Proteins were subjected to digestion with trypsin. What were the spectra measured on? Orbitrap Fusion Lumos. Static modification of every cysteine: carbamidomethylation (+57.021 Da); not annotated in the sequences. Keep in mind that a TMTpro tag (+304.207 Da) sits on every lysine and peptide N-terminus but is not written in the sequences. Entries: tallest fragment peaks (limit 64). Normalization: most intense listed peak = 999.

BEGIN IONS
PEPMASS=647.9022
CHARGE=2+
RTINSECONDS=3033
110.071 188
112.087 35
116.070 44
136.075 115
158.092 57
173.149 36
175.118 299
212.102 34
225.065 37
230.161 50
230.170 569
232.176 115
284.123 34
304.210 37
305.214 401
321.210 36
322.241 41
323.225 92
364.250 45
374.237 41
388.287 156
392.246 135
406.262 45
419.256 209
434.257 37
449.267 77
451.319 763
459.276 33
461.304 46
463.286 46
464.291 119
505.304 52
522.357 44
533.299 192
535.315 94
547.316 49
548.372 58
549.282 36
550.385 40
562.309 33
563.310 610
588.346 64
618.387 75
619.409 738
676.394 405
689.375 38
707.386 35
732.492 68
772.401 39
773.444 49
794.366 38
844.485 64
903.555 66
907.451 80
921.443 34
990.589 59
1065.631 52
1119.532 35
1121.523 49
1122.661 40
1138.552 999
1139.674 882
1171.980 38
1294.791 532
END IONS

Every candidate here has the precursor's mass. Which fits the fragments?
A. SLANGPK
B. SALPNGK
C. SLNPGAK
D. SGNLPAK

Candidate D: SGNLPAK.

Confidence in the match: 0.99
Peak labels:
y1 +K 451.319
y2 +A 522.357
y3 +P 619.409
y4 +L 732.492
y6 +GN 903.555
b1 +S 392.246
b2 +G 449.267
b3 +N 563.310
b4 +L 676.394
b5 +P 773.444
b6 +A 844.485
a1 364.250
a3 535.315
parent 1294.791
tag ion 305.214